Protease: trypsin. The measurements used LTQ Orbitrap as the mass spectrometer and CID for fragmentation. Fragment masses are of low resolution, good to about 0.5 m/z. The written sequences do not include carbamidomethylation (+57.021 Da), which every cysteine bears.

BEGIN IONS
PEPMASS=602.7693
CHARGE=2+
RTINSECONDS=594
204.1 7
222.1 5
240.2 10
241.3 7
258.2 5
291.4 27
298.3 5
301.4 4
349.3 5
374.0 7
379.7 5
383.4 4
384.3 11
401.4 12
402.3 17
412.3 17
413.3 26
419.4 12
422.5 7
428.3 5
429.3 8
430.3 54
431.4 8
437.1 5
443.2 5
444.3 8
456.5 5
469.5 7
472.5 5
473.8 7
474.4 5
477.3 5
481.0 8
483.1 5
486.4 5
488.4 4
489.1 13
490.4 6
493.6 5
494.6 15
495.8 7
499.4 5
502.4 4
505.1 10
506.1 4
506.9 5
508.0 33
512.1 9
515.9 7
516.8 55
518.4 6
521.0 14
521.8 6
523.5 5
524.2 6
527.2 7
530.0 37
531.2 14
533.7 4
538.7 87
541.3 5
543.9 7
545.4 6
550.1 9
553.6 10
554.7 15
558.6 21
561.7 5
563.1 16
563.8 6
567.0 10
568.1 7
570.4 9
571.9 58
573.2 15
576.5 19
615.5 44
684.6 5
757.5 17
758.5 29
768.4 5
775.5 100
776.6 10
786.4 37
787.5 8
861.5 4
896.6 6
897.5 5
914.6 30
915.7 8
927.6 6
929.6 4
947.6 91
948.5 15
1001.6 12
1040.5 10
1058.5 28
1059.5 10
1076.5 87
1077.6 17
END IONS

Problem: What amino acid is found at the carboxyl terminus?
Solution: K, that is, lysine.

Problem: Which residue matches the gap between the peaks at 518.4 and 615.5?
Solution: The observed gap, 97.1, agrees with the residue mass of proline (P), 97.1.

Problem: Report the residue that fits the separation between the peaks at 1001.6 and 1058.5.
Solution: Here the gap is 56.9, a match for glycine (G) with its residue mass of 57.0.

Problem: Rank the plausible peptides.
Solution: KEGDCPVQSGK
Conf.: 99%

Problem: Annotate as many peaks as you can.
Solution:
240.2	b_2-H2O
258.2	b_2
291.4	y_3
298.3	b_3-NH3
401.4	y_4-H2O
402.3	a_4 or y_4-NH3
412.3	b_4-H2O
413.3	b_4-NH3
419.4	y_4
430.3	b_4
431.4	b_4 13C
518.4	y_5
530.0	b_10^2 or y_10-H2O^2
538.7	y_10^2
615.5	y_6
757.5	y_7-H2O
768.4	b_7-H2O
775.5	y_7
776.6	y_7 13C
786.4	b_7
787.5	b_7 13C
896.6	b_8-H2O
914.6	b_8
915.7	b_8 13C
929.6	y_9-H2O
947.6	y_9
948.5	y_9 13C
1001.6	b_9
1040.5	b_10-H2O
1058.5	b_10
1076.5	y_10
1077.6	y_10 13C

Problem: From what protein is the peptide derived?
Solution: Kininogen-1 (KNG1, P01042), residues 79 to 89.